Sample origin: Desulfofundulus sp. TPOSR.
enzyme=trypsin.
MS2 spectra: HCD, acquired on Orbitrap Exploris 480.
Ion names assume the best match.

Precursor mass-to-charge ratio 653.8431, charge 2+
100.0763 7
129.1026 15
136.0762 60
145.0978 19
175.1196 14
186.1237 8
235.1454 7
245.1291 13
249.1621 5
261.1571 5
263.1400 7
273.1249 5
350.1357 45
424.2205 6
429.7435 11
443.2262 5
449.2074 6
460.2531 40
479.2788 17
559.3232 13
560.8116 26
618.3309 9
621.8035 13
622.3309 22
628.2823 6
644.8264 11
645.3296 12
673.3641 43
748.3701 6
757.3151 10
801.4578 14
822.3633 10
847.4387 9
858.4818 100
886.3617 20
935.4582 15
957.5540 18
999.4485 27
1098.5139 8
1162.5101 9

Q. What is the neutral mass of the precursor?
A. Using (m/z − 1.00728) × 2, the mass is 1305.672 Da.

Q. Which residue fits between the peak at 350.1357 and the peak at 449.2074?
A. They sit 99.0717 apart, and that matches valine (V) (residue mass 99.0684).

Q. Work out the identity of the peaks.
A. 175.1196 -> y1 | 460.2531 -> y4 | 559.3232 -> y5 | 673.3641 -> y6 | 801.4578 -> y7 | 858.4818 -> y8 | 429.7435 -> y8++ | 957.5540 -> y9 | 479.2788 -> y9++ | 560.8116 -> y10++ | 618.3309 -> y11++ | 350.1357 -> b3 | 449.2074 -> b4 | 748.3701 -> b7 | 847.4387 -> b8 | 424.2205 -> b8++ | 245.1291 -> y2-NH3 | 443.2262 -> y4-NH3 | 645.3296 -> prec-NH3++ | 186.1237 -> internal-GK | 235.1454 -> internal-YV-CO | 263.1400 -> internal-YV | 136.0762 -> Y immonium

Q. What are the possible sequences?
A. ADYVGKNVPTSR (99%)

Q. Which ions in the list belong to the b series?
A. b3, b4, b7 and b8.

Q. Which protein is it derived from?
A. Bifunctional protein PyrR (pyrR, A0A6N7ISC6, Desulfofundulus thermobenzoicus), residues 145 to 156 (shared; other genes: 1).

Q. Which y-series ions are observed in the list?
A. y1, y4, y5, y6, y7, y8, y9, y10 and y11.